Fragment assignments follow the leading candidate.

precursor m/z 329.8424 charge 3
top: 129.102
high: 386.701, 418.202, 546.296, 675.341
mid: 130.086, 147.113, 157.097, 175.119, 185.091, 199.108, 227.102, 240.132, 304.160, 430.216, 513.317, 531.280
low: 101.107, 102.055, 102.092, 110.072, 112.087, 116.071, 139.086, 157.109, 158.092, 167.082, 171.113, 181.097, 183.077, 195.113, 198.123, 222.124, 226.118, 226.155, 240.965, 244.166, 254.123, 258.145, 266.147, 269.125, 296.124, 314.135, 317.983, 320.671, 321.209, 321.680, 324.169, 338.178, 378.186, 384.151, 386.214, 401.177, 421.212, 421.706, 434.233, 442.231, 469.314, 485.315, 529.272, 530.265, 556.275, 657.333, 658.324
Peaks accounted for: 101.107 a1, 102.055 imm E, 112.087 imm R-NH3, 157.097 b3²⁺, 157.109 y1-H2O, 158.092 y1-NH3, 167.082 SP-H2O internal, 175.119 y1, 185.091 SP internal, 198.123 b2-H2O, 199.108 b2-NH3, 227.102 PE internal, 240.132 EK-H2O internal, 258.145 EK internal, 296.124 SPE-H2O internal, 304.160 y2, 314.135 SPE internal, 324.169 precursor-NH3³⁺, 338.178 y5²⁺, 378.186 y6-NH3²⁺, 386.701 y6²⁺, 401.177 y3-NH3, 418.202 y3, 421.212 y7-H2O²⁺, 421.706 y7-NH3²⁺, 430.216 y7²⁺, 442.231 b4, 529.272 y4-NH3, 546.296 y4, 657.333 y5-H2O, 658.324 y5-NH3, 675.341 y5
Likeliest peptide: KSPEKNER - probable
Modifications: none
Chemical formula: C40H70N14O15
Theoretical neutral mass: 986.5145 Da
Precursor error: -9.2 ppm
Intensity explained: 58%
Bonds covered: 7 of 7
Protein: Interferon-induced, double-stranded RNA-activated protein kinase (EIF2AK2, P19525)
Position in protein: 541-548
Protein's organism: Homo sapiens
Observed mass: 986.505 Da
Residues whose order the peaks leave open: none

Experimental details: This sample is of Homo sapiens origin. Sample details: material: cell line; strain: PEO4. The peptides result from digestion with trypsin. Peptide fragmentation: HCD.